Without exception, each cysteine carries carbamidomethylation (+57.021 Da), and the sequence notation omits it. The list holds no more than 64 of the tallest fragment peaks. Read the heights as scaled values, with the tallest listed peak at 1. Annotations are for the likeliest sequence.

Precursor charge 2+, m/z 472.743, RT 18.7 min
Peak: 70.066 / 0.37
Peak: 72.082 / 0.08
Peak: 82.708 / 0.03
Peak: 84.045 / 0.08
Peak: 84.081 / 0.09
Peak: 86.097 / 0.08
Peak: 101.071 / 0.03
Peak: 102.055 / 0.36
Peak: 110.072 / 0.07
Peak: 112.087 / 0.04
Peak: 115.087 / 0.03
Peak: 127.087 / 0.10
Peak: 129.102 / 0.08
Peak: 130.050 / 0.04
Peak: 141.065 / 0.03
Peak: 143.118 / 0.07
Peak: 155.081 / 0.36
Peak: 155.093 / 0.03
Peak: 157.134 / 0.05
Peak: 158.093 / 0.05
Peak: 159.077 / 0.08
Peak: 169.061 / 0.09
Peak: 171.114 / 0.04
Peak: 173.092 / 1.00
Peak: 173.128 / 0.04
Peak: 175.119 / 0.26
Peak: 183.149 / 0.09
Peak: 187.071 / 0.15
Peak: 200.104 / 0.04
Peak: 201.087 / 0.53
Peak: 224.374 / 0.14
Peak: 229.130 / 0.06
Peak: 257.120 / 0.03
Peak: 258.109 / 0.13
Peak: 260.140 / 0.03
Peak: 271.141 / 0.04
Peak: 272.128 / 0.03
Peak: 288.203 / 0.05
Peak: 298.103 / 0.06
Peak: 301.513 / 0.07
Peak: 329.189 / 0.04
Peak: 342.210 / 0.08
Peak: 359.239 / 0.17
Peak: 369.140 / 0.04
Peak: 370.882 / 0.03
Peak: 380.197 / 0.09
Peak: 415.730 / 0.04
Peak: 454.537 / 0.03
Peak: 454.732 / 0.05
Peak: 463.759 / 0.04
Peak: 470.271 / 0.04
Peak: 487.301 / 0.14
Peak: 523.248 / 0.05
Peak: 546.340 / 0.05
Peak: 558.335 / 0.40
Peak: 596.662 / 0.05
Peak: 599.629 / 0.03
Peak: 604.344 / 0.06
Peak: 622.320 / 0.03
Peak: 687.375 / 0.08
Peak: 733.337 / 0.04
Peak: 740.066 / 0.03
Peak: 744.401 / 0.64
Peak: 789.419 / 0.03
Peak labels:
175.119	y1 +R
288.203	y2 +I
359.239	y3 +A
487.301	y4 +Q
558.335	y5 +A
687.375	y6 +E
744.401	y7 +G
201.087	b2 +AE
258.109	b3 +G
158.093	y1-NH3
342.210	y3-NH3
470.271	y4-NH3
369.140	b4-H2O
173.092	a2
159.077	int. EG-CO
169.061	int. EG-H2O
187.071	int. EG
200.104	int. AQ
271.141	int. AQA
84.045	imm E-H2O
86.097	imm L/I
101.071	imm Q
102.055	imm E
112.087	imm R-NH3
First choice: AEGEAQAIR (0.99)
Modifications: none; Share of listed intensity explained: 63%; Cleavages seen: 7 of 8; Protein: SPFH/Band 7/PHB domain protein (OGH68_07795, A0ABY6I319); Organism: Streptomyces peucetius; Stretches of unproven order: A1-E2

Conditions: Sample source (organism): Streptomyces peucetius subsp. caesius. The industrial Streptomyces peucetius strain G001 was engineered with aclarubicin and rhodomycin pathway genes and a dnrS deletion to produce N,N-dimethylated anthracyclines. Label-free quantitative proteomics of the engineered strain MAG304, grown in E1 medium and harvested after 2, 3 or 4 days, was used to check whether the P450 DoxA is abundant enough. Digestion enzyme: trypsin. MS/MS on Q Exactive HF, fragmentation by HCD.